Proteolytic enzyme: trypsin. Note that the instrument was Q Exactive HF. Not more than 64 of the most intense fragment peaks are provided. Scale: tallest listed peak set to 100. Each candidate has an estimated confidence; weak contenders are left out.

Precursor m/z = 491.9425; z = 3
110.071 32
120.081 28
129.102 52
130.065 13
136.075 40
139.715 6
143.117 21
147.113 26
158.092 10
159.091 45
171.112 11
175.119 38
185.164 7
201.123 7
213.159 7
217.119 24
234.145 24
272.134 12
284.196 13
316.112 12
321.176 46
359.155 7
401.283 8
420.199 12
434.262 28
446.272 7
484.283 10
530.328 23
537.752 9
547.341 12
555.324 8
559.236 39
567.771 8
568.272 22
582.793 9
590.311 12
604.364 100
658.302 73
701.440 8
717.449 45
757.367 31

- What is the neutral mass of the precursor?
  Multiplying (m/z − 1.00728) by 3 gives a neutral mass of 1472.806 Da.

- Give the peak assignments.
  147.113 y(1), 234.145 y(2), 321.176 y(3), 434.262 y(4), 547.341 y(5), 604.364 y(6), 717.449 y(7), 359.155 b(3), 559.236 b(5), 658.302 b(6), 757.367 b(7), 129.102 y(1)-H2O, 217.119 y(2)-NH3, 143.117 internal LG-CO, 171.112 internal LG, 185.164 internal VL-CO, 201.123 internal LS, 213.159 internal VL, 284.196 internal LGL, 316.112 internal DAE

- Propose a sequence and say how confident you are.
  DKDAEVVLGLLSSK
Chance of being right: 0.99
Close rivals: none in contention

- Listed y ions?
  y1, y2, y3, y4, y5, y6 and y7.

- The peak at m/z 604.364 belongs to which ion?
  It is y(6) at m/z 604.364: the last 6 residues (GLLSSK), charge 1+.

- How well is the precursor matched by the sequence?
  Theory gives m/z 491.9435; the error is then -2.0 ppm.

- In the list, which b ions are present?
  b3, b5, b6 and b7.